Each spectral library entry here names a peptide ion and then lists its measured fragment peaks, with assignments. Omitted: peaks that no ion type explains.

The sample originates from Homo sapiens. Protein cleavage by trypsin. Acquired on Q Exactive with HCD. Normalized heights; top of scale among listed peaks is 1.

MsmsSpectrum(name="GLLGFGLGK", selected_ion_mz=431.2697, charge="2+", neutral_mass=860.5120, mzs=np.array([84.082,86.097,120.082,129.104,143.120,147.115,171.116,204.136,374.246,521.316,578.334,691.415]), intensities=np.array([0.061,1.000,0.171,0.087,0.374,0.076,0.158,0.114,0.068,0.047,0.208,0.144]), assignment=["immonium K-NH3","immonium L/I","immonium F","y1-H2O","a2","y1","b2","y2","y4","y5","y6","y7"])
Chance of being right: 99%

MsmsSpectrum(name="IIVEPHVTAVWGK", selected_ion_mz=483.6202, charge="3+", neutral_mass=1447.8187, mzs=np.array([102.056,110.073,129.104,130.087,147.114,187.111,199.183,204.137,227.178,390.221,449.262,497.784,553.299,661.376,760.453]), intensities=np.array([0.194,0.392,0.697,0.256,0.511,0.688,1.000,0.238,0.205,0.267,0.361,0.895,0.176,0.318,0.305]), assignment=["immonium E","immonium H","y1-H2O","y1-NH3","y1","y2-NH3","a2","y2","b2","y3","y8(2+)","y9(2+)","y10-H2O(2+)","y6","y7"])
Chance of being right: 99%